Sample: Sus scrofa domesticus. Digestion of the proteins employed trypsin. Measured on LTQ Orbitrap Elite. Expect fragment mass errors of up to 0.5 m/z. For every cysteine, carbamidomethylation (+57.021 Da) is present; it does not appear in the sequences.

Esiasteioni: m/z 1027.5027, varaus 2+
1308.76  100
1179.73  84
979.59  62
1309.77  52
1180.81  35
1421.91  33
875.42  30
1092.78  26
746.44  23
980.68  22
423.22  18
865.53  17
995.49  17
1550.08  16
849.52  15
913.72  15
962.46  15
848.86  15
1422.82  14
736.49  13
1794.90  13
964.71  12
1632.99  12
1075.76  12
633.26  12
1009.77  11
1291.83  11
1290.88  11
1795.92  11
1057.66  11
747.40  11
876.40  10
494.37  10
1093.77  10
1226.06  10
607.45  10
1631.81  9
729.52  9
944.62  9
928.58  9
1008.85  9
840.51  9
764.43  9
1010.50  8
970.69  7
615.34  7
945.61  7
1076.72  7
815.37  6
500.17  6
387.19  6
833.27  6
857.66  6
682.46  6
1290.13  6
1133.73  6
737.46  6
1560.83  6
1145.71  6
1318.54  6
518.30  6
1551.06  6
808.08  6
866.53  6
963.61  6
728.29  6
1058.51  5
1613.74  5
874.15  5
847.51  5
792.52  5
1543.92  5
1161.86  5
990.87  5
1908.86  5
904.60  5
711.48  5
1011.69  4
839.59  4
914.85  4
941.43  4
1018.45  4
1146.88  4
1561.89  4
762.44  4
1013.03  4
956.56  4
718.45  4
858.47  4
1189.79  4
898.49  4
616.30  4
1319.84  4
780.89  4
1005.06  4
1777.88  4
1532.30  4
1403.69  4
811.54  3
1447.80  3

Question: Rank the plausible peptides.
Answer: DLEM[Oxidation]QIESLNEELAYLK
Chance of being right: 0.99
Competing matches: none

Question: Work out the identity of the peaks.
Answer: 423.22 = y3 | 494.37 = y4 | 607.45 = y5 | 615.34 = b5-18 | 633.26 = b5 | 711.48 = y12(2+) | 729.52 = b6-17 | 736.49 = y6 | 737.46 = y6+i | 746.44 = b6 | 747.40 = b6+i | 865.53 = y7 | 866.53 = y7+i | 875.42 = b7 | 876.40 = b7+i | 913.72 = y15(2+) | 962.46 = b8 | 963.61 = b8+i | 979.59 = y8 | 980.68 = y8+i | 1057.66 = b9-18 | 1092.78 = y9 | 1093.77 = y9+i | 1179.73 = y10 | 1180.81 = y10+i | 1308.76 = y11 | 1309.77 = y11+i | 1318.54 = b11 | 1421.91 = y12 | 1422.82 = y12+i | 1447.80 = b12 | 1550.08 = y13 | 1551.06 = y13+i | 1560.83 = b13 | 1561.89 = b13+i | 1613.74 = b14-18 | 1631.81 = b14 | 1777.88 = b15-17 | 1794.90 = b15 | 1795.92 = b15+i